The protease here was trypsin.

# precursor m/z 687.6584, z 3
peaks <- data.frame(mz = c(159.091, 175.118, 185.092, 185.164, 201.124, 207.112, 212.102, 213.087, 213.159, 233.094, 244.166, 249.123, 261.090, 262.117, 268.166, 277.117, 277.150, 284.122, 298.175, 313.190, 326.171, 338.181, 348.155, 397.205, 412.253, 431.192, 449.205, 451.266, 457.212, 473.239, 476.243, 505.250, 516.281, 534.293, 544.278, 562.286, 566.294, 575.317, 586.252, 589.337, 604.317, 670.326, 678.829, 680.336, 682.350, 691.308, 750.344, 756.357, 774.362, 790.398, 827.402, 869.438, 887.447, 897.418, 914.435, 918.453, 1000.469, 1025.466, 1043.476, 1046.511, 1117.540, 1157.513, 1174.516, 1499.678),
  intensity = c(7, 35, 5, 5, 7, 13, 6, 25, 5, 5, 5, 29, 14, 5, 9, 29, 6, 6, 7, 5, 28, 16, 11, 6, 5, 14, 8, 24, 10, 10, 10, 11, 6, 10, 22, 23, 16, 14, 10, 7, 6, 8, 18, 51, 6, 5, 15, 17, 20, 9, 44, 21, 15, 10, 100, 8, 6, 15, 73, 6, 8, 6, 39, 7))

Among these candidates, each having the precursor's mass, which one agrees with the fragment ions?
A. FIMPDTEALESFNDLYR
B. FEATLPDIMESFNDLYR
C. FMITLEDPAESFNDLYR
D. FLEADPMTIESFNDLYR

B - FEATLPDIMESFNDLYR.

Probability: 0.99
Fragment assignments: 914.435 is y7, 1043.476 is y8, 680.336 is y5, 827.402 is y6, 1174.516 is y9, 175.118 is y1, 249.123 is a2, 277.117 is b2, 326.171 is internal LPD, 213.087 is internal PD, 451.266 is y3, 562.286 is b5, 544.278 is b5-H2O, 869.438 is b8-H2O, 774.362 is b7, 756.357 is b7-H2O, 338.181 is y2, 566.294 is y4, 887.447 is b8, 1025.466 is y8-H2O, 750.344 is y12^2, 261.090 is internal ME, 431.192 is b4-H2O, 348.155 is b3, 457.212 is internal PDIM, 534.293 is a5, 586.252 is internal PDIME, 449.205 is b4, 1499.678 is y12, 1000.469 is b9-H2O, 185.092 is internal PD-CO, 233.094 is internal ME-CO, 262.117 is internal FN